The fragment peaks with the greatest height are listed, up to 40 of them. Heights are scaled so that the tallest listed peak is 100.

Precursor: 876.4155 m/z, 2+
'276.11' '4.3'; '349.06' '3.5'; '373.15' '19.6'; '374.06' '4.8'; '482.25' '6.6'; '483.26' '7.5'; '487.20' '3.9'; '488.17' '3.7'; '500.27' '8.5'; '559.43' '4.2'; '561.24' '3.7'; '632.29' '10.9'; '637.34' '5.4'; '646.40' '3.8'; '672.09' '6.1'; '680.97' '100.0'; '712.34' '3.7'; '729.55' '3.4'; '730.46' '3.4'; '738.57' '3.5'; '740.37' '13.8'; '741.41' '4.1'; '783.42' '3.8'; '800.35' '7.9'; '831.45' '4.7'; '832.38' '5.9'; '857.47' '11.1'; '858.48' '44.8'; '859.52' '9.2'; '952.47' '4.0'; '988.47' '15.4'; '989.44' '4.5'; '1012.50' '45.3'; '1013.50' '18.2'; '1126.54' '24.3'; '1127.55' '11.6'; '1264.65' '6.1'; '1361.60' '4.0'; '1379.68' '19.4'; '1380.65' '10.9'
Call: YIDPHNPDQLADPEK
Assignment confidence: firm
Could also be: n/a
Error: +0.1 ppm
Intensity explained: 67%
Bonds covered: 10 of 14
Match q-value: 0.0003
Protein: Leucine--tRNA ligase (leuS, A0A7W0BWU9)
Protein positions: 503-517
Organism: Thermaerobacillus caldiproteolyticus
Measured neutral mass: 1750.816 Da
Peak identities: y(2) at 276.11, y(3) at 373.15, y(5) at 559.43, y(11)++ at 632.29, y(12)++ at 680.97, a(6) at 712.34, y(13)++ at 738.57, b(6) at 740.37, b(6) iso1 at 741.41, y(7)-NH3 at 783.42, y(7) at 800.35, b(8) at 952.47, y(9) at 1012.50, y(9) iso1 at 1013.50, y(10) at 1126.54, y(10) iso1 at 1127.55, b(11) at 1264.65, b(12)-H2O at 1361.60, b(12) at 1379.68, b(12) iso1 at 1380.65

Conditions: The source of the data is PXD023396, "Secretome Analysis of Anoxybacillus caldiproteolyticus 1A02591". The analysed material came from Thermaerobacillus caldiproteolyticus. Sample details: strain: 1A02591; material: culture supernatant (secretome); medium: casein medium (0.3% casein, 0.2% yeast extract, artificial seawater, pH 7.5); time: 12 h growth at 55°C; extract: TCA/acetone precipitated proteins, trypsin digest; genome: JAEILW000000000. Digestion was done with trypsin. These are CID spectra acquired on LTQ Orbitrap Elite. Low-resolution MS/MS; allow 0.5 m/z on fragment masses.